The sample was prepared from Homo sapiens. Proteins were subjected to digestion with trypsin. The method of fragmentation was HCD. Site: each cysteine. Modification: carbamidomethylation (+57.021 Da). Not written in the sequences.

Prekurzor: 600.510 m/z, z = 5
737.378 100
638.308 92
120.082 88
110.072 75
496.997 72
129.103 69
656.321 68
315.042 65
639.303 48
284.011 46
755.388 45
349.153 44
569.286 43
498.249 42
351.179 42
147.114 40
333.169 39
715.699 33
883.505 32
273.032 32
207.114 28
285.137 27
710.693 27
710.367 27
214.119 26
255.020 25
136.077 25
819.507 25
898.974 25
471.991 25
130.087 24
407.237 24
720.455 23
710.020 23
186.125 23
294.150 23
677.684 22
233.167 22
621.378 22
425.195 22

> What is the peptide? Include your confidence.
NVHFASVVNSFIEKENYHYVTILM[+15.9949]K
How sure: 0.99
Not ruled out: none close

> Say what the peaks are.
m/z 147.114: y1
m/z 294.150: y2
m/z 407.237: y3
m/z 883.505: y7
m/z 898.974: y14^2+
m/z 677.684: y16^3+
m/z 715.699: y17^3+
m/z 214.119: b2
m/z 351.179: b3
m/z 498.249: b4
m/z 569.286: b5
m/z 656.321: b6
m/z 755.388: b7
m/z 129.103: y1-H2O
m/z 130.087: y1-NH3
m/z 819.507: y7-CH4SO
m/z 333.169: b3-H2O
m/z 638.308: b6-H2O
m/z 737.378: b7-H2O
m/z 186.125: a2
m/z 285.137: int HF
m/z 349.153: int NSF
m/z 110.072: Imm-H
m/z 120.082: Imm-F
m/z 136.077: Imm-Y